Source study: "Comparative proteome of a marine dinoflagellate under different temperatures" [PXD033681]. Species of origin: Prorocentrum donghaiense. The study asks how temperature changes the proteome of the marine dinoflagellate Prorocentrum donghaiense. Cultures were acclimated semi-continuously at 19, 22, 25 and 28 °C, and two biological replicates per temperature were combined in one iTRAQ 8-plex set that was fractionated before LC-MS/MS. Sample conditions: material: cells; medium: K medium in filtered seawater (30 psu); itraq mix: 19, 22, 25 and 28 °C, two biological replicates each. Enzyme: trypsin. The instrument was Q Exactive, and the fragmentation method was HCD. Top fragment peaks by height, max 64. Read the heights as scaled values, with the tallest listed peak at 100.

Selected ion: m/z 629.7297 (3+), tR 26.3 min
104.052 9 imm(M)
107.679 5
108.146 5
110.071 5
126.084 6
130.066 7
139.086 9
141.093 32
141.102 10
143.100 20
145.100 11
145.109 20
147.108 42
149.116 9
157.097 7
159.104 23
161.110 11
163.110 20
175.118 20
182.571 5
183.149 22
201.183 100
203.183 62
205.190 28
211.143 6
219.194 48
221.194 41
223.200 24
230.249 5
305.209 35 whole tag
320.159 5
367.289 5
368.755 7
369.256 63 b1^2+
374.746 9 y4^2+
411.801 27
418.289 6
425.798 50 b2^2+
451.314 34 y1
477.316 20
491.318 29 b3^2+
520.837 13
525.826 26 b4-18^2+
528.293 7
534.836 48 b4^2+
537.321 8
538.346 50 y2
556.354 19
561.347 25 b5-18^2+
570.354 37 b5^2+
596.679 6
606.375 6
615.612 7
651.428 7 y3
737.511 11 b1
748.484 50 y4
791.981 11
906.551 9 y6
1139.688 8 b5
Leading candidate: [iTRAQ8plex]-K[iTRAQ8plex]LMSAPLSK[iTRAQ8plex] - 50%; alternatively [iTRAQ8plex]-K[iTRAQ8plex]IMSAPLSK[iTRAQ8plex] - 50%
Precursor neutral mass: 1886.167 Da